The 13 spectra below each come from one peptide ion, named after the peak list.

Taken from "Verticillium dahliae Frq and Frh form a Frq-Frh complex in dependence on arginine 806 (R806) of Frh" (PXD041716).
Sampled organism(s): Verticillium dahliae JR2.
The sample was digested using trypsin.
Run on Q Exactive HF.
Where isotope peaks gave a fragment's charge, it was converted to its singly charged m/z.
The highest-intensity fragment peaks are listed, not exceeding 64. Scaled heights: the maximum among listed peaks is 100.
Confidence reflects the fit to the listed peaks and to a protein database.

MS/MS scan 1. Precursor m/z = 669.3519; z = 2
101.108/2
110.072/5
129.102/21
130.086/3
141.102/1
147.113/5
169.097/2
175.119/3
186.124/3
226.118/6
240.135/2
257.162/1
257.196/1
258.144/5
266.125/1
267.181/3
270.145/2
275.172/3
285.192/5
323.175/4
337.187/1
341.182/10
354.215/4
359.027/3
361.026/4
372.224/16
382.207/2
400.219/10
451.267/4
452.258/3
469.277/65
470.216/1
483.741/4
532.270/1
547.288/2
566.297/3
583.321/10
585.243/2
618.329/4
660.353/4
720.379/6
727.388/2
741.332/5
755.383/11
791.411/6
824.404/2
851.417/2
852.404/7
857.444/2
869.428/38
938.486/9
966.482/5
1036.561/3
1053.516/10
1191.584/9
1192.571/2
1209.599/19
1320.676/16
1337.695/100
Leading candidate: KGVDFAHNPPQK
Confidence in the match: secure
Also possible: none found
Interpreted peaks:
ion	m/z
y1+	147.113
y2+	275.172
y3+	372.224
y4+	469.277
y5+	583.321
y6+	720.379
y7+	791.411
y8+	938.486
y9+	1053.516
y11+	1209.599
b2+	186.124
b3+	285.192
b4+	400.219
b5+	547.288
b6+	618.329
b7+	755.383
b8+	869.428
b9+	966.482
b9++	483.741
b10++	532.270
b11+	1191.584
y1-H2O+	129.102
y1-NH3+	130.086
y2-H2O+	257.162
y2-NH3+	258.144
y3-H2O+	354.215
y4-H2O+	451.267
y5-NH3+	566.297
y11-NH3+	1192.571
b2-NH3+	169.097
b3-H2O+	267.181
b4-H2O+	382.207
b8-H2O+	851.417
b8-NH3+	852.404
a1+	101.108
a3+	257.196
a7+	727.388
parent-H2O++	660.353
parent+	1337.695
internal PQ	226.118
internal FAHN	470.216
H immonium	110.072

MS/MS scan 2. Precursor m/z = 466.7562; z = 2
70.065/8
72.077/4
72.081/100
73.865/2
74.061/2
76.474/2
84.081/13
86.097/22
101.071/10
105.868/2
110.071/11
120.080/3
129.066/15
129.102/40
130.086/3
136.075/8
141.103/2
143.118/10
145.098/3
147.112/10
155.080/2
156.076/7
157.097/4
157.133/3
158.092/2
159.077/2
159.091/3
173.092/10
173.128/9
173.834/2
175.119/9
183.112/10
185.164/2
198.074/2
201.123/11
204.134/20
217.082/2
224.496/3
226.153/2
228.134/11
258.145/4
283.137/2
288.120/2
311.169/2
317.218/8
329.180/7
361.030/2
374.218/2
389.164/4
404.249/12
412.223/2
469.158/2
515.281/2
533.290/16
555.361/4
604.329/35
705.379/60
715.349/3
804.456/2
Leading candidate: AGVTAESLGK
Confidence in the match: secure
Also possible: none found
Interpreted peaks:
ion	m/z
y1+	147.112
y2+	204.134
y3+	317.218
y4+	404.249
y5+	533.290
y6+	604.329
y7+	705.379
b2+	129.066
b3+	228.134
b4+	329.180
y1-H2O+	129.102
y1-NH3+	130.086
y5-H2O+	515.281
y5-H2O++	258.145
b4-H2O+	311.169
a2+	101.071
internal TA-CO	145.098
internal TA-H2O	155.080
internal GV	157.097
internal TA	173.092
internal VT-CO	173.128
internal VT-H2O	183.112
internal VT	201.123
internal ES	217.082
internal AES	288.120
internal TAES	389.164
V immonium	72.081
T immonium	74.061
K-NH3 immonium	84.081
L/I immonium	86.097

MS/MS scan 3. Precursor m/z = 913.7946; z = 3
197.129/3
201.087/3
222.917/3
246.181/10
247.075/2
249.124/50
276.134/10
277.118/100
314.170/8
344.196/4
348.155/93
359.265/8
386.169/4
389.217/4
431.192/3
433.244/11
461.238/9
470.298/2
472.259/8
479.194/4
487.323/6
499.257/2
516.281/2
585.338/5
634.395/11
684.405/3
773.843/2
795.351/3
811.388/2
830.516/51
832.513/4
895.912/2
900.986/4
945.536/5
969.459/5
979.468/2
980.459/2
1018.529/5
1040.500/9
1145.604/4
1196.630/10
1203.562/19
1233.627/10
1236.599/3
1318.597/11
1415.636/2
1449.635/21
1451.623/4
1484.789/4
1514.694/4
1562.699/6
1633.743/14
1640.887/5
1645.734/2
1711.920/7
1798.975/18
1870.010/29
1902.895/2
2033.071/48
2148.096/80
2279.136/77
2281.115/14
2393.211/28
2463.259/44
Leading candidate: FEALMDYASARPEIAEDPVFQLVK
Confidence in the match: secure
Also possible: none found
Interpreted peaks:
ion	m/z
y2+	246.181
y3+	359.265
y4+	487.323
y5+	634.395
y7+	830.516
y8+	945.536
y10+	1145.604
y13+	1484.789
y14+	1640.887
y15+	1711.920
y16+	1798.975
y17+	1870.010
y18+	2033.071
y19+	2148.096
y20+	2279.136
y22+	2463.259
b2+	277.118
b3+	348.155
b4+	461.238
y4-NH3+	470.298
a2+	249.124
a4+	433.244
internal PV	197.129
internal EA	201.087
internal MD	247.075
internal FQ	276.134
internal EAL	314.170
internal PVF	344.196
internal FQL	389.217
internal PVFQL	585.338
internal PVFQLV	684.405

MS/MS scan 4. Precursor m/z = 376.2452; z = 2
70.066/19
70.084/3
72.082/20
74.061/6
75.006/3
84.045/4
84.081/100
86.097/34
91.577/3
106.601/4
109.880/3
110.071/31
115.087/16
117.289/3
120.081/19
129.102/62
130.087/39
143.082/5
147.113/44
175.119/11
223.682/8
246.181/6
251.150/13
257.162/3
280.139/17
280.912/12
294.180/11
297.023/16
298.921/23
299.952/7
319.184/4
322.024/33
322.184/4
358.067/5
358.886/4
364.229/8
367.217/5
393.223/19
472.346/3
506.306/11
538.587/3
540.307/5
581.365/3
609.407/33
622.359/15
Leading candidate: AAHLLVK
Confidence in the match: probable
Also possible: none found
Interpreted peaks:
ion	m/z
y1+	147.113
y2+	246.181
y4+	472.346
y5+	609.407
b2+	143.082
b3+	280.139
b4+	393.223
b5+	506.306
y1-H2O+	129.102
y1-NH3+	130.087
a2+	115.087
internal AHL	322.184
V immonium	72.082
K-NH3 immonium	84.081
L/I immonium	86.097
H immonium	110.071

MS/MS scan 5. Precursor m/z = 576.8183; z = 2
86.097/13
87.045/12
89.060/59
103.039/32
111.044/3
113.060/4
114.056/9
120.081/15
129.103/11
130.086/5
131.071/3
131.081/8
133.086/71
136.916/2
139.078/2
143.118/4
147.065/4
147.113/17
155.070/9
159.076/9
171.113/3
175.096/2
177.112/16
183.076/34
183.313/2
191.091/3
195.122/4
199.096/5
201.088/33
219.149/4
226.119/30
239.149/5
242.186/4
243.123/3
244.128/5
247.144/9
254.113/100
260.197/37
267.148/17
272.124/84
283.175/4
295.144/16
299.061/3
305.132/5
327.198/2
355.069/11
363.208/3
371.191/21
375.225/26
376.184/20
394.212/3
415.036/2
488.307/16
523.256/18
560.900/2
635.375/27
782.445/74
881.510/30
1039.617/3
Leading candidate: (ac)-ASAVFFLDLK
Confidence in the match: secure
Also possible: none found
Interpreted peaks:
ion	m/z
y1+	147.113
y2+	260.197
y3+	375.225
y4+	488.307
y5+	635.375
y6+	782.445
y7+	881.510
b1+	114.056
b2+	201.088
b3+	272.124
b4+	371.191
y1-H2O+	129.103
y1-NH3+	130.086
y2-H2O+	242.186
b2-H2O+	183.076
b3-H2O+	254.113
a3+	244.128
internal SA-CO	131.081
internal AV-CO	143.118
internal SA	159.076
internal AV	171.113
internal VF-CO	219.149
internal VF	247.144
internal FF-CO	267.148
internal FF	295.144
internal FLD	376.184
internal VFF	394.212
internal FFLD	523.256
L/I immonium	86.097
F immonium	120.081

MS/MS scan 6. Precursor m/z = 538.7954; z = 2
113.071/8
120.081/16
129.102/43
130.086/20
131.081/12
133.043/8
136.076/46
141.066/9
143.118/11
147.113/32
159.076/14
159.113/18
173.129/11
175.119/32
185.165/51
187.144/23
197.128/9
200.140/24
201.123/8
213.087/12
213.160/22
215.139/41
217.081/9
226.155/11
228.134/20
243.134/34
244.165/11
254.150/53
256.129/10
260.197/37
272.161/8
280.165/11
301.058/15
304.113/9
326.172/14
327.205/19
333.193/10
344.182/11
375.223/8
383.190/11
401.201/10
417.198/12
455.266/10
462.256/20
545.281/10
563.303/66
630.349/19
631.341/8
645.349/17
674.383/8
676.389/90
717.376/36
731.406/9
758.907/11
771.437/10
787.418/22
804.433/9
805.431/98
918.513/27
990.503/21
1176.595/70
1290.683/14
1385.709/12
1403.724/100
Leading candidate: GTIEITSDLK
Confidence in the match: secure
Also possible: none found
Interpreted peaks:
ion	m/z
y1+	147.113
y2+	260.197
y3+	375.223
y4+	462.256
y5+	563.303
y6+	676.389
y7+	805.431
y8+	918.513
b2+	159.076
b3+	272.161
b4+	401.201
y1-H2O+	129.102
y1-NH3+	130.086
y7-H2O+	787.418
b2-H2O+	141.066
b3-H2O+	254.150
b4-H2O+	383.190
a2+	131.081
a3+	244.165
internal TSD	304.113
internal TIE-H2O	326.172
internal TIE	344.182
internal ITSD	417.198

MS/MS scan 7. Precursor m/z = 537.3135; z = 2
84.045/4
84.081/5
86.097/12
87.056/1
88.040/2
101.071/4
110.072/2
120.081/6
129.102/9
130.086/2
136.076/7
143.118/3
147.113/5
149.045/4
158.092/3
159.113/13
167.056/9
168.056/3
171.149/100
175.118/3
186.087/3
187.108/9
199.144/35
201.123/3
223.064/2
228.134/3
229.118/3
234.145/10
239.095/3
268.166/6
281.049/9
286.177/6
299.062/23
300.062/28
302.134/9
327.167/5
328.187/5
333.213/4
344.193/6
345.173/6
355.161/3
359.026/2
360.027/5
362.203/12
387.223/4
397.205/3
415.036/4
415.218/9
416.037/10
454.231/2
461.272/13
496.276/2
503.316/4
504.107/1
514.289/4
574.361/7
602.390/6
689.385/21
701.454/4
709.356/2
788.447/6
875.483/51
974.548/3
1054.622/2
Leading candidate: VVSVDIVQSK
Confidence in the match: secure
Also possible: none found
Interpreted peaks:
ion	m/z
y1+	147.113
y2+	234.145
y3+	362.203
y4+	461.272
y5+	574.361
y6+	689.385
y7+	788.447
y8+	875.483
y9+	974.548
b2+	199.144
b3+	286.177
y1-H2O+	129.102
y1-NH3+	130.086
y3-H2O+	344.193
y3-NH3+	345.173
b3-H2O+	268.166
a2+	171.149
internal VS-CO	159.113
internal VS	187.108
internal DI-CO	201.123
internal VQ	228.134
internal DI	229.118
internal SVD	302.134
internal VDI	328.187
internal SVDI	415.218
Q-NH3 immonium	84.045
K-NH3 immonium	84.081
L/I immonium	86.097
D immonium	88.040
Q immonium	101.071

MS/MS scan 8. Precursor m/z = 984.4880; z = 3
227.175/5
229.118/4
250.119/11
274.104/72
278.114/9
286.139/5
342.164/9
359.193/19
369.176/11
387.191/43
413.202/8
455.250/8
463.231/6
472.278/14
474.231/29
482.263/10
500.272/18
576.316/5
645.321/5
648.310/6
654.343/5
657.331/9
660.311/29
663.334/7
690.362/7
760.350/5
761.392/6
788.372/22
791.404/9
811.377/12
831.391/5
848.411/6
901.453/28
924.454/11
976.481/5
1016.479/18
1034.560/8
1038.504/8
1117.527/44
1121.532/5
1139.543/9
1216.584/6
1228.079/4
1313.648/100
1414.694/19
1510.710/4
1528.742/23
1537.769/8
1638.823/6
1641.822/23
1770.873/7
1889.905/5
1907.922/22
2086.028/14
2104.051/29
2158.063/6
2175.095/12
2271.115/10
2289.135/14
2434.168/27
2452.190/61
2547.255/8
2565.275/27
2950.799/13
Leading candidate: TGDLLYNAPVHELNTPVTDLQWSPDR
Confidence in the match: secure
Also possible: none found
Interpreted peaks:
ion	m/z
y4+	474.231
y5+	660.311
y6+	788.372
y7+	901.453
y8+	1016.479
y9+	1117.527
y10+	1216.584
y11+	1313.648
y11++	657.331
y12+	1414.694
y13+	1528.742
y14+	1641.822
y15+	1770.873
y16+	1907.922
y18+	2104.051
y19+	2175.095
y20+	2289.135
y21+	2452.190
b3+	274.104
b4+	387.191
b5+	500.272
b6+	663.334
b8+	848.411
b14+	1537.769
b15+	1638.823
b23+	2565.275
y13-H2O+	1510.710
y16-H2O+	1889.905
y18-H2O+	2086.028
y19-NH3+	2158.063
y20-H2O+	2271.115
y21-H2O+	2434.168
b4-H2O+	369.176
b5-H2O+	482.263
b6-H2O+	645.321
b7-NH3+	760.350
b8-NH3+	831.391
b23-H2O+	2547.255
a4+	359.193
a5+	472.278
internal LL	227.175
internal DL	229.118
internal YN-CO	250.119
internal YN	278.114
internal GDL	286.139
internal PVTD	413.202
internal PVHE	463.231
internal PVHEL	576.316
internal PVTDLQ	654.343
internal PVHELN	690.362

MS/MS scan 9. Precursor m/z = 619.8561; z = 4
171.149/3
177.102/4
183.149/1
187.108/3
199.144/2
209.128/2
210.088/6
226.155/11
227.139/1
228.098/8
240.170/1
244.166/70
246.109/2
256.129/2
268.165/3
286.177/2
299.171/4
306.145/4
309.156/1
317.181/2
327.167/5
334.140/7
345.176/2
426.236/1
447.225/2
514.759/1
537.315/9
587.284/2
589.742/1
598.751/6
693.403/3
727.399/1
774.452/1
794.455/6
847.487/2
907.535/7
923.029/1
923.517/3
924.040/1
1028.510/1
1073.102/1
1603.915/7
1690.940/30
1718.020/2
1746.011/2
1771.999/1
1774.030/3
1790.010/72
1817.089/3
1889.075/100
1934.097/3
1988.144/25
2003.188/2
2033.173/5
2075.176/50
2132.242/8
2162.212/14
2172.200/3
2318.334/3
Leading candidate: ASSVVVSGTPIRRPWGQILLDPK
Confidence in the match: probable
Also possible: none found
Interpreted peaks:
ion	m/z
y2+	244.166
y16++	924.040
y17+	1934.097
y18+	2033.173
y19+	2132.242
y21+	2318.334
b3+	246.109
b4+	345.176
y2-H2O+	226.155
y2-NH3+	227.139
b3-H2O+	228.098
b4-H2O+	327.167
b5-H2O+	426.236
a4+	317.181
internal GTP	256.129
internal SVV-H2O	268.165
internal SVV	286.177
internal GQI	299.171

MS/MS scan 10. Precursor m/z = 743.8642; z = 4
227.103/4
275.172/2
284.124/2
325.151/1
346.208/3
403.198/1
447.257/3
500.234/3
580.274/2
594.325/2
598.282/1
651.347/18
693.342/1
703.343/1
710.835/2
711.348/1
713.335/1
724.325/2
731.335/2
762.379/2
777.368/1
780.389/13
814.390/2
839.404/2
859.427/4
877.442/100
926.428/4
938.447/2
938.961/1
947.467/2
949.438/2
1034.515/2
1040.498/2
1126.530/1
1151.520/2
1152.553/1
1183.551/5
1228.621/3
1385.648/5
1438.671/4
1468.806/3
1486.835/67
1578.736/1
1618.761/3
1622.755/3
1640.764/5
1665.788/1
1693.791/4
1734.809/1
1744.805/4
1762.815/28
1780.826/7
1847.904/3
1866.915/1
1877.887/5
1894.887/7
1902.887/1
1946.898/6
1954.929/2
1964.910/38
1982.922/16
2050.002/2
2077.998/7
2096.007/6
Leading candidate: TTPSSIDHSPQPHPASPTGSLPEGFTAGAK
Confidence in the match: probable
Also possible: none found
Interpreted peaks:
ion	m/z
y3+	275.172
y4+	346.208
y5+	447.257
y6+	594.325
y7+	651.347
y8+	780.389
y9+	877.442
y28++++	693.342
b9+	926.428
b13+	1385.648
b15++	777.368
b16+	1640.764
b20+	1982.922
b21+	2096.007
y8-H2O+	762.379
y9-H2O+	859.427
b16-H2O+	1622.755
b19-H2O+	1877.887
b20-H2O+	1964.910
b21-H2O+	2077.998
b23-H2O++	1152.553
a20+	1954.929
internal PE	227.103
internal PEG	284.124
internal PSSID	500.234

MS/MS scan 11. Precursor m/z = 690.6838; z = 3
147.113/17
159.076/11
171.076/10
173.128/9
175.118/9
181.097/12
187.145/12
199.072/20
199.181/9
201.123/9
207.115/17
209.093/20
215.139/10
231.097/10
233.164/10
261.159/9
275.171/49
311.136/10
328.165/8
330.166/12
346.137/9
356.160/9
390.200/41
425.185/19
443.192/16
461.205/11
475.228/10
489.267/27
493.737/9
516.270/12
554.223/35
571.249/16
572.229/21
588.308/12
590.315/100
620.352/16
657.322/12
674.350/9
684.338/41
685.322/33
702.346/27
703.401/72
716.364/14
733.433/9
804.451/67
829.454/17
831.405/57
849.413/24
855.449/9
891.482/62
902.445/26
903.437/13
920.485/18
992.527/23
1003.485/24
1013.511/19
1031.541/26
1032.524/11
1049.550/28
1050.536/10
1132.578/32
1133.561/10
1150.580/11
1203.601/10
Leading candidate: QPFSEIFATGTSTLTVDGAK
Confidence in the match: secure
Also possible: none found
Interpreted peaks:
ion	m/z
y1+	147.113
y3+	275.171
y4+	390.200
y5+	489.267
y6+	590.315
y7+	703.401
y8+	804.451
y9+	891.482
y10+	992.527
y11+	1049.550
b6+	702.346
b7+	849.413
y2-NH3+	201.123
y11-H2O+	1031.541
y11-NH3+	1032.524
y11-H2O++	516.270
y12-H2O+	1132.578
y12-NH3+	1133.561
b2-NH3+	209.093
b3-NH3+	356.160
b4-NH3+	443.192
b5-H2O+	571.249
b5-NH3+	572.229
b6-H2O+	684.338
b6-NH3+	685.322
b7-H2O+	831.405
b8-H2O+	902.445
b9-H2O+	1003.485
a6+	674.350
internal TG	159.076
internal TL-CO	187.145
internal TL	215.139
internal IF-CO	233.164
internal IF	261.159
internal SEI	330.166
internal PFSE	461.205

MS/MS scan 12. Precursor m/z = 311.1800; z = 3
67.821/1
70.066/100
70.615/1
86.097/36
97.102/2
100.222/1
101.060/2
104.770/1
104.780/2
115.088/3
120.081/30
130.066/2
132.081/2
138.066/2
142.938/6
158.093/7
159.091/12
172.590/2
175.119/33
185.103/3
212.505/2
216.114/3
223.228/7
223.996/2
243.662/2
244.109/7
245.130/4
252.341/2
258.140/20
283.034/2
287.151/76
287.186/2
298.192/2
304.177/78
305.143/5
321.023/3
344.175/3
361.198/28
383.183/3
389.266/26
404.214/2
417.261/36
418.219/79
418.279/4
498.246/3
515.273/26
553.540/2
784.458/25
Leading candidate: FRLPGWR
Confidence in the match: secure
Also possible: none found
Interpreted peaks:
ion	m/z
y1+	175.119
y2+	361.198
y3+	418.219
y4+	515.273
y4++	258.140
y6+	784.458
b2+	304.177
b3+	417.261
y1-NH3+	158.093
y2-NH3+	344.175
y2-NH3++	172.590
y4-NH3+	498.246
b2-NH3+	287.151
a3+	389.266
internal GW-CO	216.114
internal GW	244.109
P immonium	70.066
L/I immonium	86.097
F immonium	120.081
W immonium	159.091

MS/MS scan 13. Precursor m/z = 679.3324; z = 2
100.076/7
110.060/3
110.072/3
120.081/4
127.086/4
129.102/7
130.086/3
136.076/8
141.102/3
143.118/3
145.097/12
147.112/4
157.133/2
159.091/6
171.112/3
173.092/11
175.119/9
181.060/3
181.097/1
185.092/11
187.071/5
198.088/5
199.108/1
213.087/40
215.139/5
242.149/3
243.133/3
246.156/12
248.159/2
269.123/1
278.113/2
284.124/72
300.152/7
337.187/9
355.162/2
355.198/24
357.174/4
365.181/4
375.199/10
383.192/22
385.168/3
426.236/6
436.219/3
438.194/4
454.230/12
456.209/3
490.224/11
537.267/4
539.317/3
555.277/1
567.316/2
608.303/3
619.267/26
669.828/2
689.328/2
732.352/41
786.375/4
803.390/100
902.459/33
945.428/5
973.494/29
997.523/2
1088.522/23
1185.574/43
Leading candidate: ATPDAVALEDEAR
Confidence in the match: secure
Also possible: none found
Interpreted peaks:
ion	m/z
y1+	175.119
y2+	246.156
y3+	375.199
y4+	490.224
y5+	619.267
y6+	732.352
y7+	803.390
y8+	902.459
y9+	973.494
y10+	1088.522
y11+	1185.574
b2+	173.092
b4+	385.168
b5+	456.209
b6+	555.277
b5-H2O+	438.194
b6-H2O+	537.267
b7-H2O+	608.303
a2+	145.097
a3+	242.149
a4+	357.174
internal AV-CO	143.118
internal AV	171.112
internal TP-H2O	181.097
internal PD-CO	185.092
internal DA	187.071
internal TP	199.108
internal PD	213.087
internal LE-CO	215.139
internal LE	243.133
internal PDA	284.124
internal PDAV	383.192
internal PDAVA	454.230
internal PDAVAL	567.316